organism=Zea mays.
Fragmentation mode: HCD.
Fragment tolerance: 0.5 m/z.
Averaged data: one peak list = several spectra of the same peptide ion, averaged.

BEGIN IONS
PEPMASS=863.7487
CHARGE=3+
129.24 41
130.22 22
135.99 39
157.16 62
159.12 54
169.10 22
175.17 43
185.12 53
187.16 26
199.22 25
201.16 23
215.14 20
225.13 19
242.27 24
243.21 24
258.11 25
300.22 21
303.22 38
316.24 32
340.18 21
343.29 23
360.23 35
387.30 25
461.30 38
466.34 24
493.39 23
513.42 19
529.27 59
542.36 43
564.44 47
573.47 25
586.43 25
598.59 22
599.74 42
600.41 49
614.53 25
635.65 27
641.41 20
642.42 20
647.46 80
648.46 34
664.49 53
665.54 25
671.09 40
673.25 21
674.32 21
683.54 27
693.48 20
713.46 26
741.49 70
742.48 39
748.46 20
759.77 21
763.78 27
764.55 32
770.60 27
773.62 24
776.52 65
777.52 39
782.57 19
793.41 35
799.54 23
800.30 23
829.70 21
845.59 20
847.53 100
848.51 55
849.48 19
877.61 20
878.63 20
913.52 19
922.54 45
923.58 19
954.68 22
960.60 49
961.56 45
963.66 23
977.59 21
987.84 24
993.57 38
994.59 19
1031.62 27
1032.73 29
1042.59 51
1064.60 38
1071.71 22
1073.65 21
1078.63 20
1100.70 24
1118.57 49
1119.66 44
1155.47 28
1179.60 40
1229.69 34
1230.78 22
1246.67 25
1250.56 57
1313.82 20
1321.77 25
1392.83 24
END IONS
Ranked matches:
* AIELDVESDGAELQ[+0.9840]SALAEWTGQR | 0.99
PTMs: deamidation on Q14
Ion assignments:
y1-H2O or a2: 157.16
imm. W: 159.12
y1: 175.17
b2: 185.12
y2: 303.22
y3-NH3: 343.29
y3: 360.23
y4: 461.30
b5: 542.36
b6: 641.41
y5: 647.46
y5 M+1: 648.46
b7: 770.60
y6: 776.52
y6 M+1: 777.52
y7: 847.53
y7 M+1: 848.51
y8: 960.60
y9: 1031.62
b11 or y10-H2O: 1100.70
y10: 1118.57
y10 M+1: 1119.66
b12: 1229.69
b12 M+1: 1230.78